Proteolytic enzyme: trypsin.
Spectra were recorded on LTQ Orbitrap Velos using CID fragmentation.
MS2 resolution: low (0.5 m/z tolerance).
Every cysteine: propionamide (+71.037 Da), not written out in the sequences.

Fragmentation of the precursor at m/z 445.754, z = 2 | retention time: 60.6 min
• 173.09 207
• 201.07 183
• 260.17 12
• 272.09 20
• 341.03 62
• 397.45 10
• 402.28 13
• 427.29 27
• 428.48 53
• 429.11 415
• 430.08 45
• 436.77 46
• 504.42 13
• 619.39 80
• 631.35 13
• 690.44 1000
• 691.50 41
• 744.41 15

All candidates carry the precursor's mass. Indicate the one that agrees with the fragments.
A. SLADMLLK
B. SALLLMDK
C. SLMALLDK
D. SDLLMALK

Option A.

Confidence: 0.99
Peak annotations: 173.09 [a2], 201.07 [b2], 260.17 [y2], 272.09 [b3], 436.77 [p-H2O++], 619.39 [y5], 631.35 [b6], 690.44 [y6], 691.50 [y6 13C], 744.41 [b7]